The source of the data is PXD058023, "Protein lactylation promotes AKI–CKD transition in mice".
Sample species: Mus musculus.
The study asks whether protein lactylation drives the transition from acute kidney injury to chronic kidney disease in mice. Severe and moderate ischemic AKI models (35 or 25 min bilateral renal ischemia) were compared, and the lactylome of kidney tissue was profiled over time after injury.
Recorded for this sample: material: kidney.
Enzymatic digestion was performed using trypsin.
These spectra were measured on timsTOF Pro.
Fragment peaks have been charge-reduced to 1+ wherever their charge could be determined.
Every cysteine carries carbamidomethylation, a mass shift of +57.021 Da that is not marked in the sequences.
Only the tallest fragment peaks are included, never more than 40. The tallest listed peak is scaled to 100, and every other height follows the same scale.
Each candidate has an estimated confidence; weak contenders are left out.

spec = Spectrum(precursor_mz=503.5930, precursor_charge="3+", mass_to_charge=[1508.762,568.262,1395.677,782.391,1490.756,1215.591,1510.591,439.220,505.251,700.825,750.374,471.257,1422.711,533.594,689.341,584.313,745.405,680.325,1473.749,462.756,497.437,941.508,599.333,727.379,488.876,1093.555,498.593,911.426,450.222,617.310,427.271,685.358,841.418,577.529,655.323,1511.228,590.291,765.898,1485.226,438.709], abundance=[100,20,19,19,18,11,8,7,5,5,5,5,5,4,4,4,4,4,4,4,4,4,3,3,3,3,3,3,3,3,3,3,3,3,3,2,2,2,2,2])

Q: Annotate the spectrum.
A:
| m/z | ion |
|---|---|
| 439.220 | y3 |
| 568.262 | y4 |
| 782.391 | y5 |
| 911.426 | y6 |
| 1395.677 | y10 |
| 727.379 | b6 |
| 941.508 | b7 |
| 471.257 | b7++ |
| 617.310 | b9++ |
| 689.341 | y10-H2O++ |
| 1508.762 | precursor |

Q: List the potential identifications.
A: LFHSLEK(+86.04)EYEK
Confidence in the match: high, 90%

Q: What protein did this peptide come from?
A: Protein Hook homolog 3 (Hook3, Q8BUK6), residues 643 to 653.

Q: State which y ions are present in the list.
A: y3, y4, y5, y6 and y10.

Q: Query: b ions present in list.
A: b6, b7 and b9.

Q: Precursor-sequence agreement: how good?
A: Taking 503.5926 as the calculated m/z, the error equals +0.9 ppm.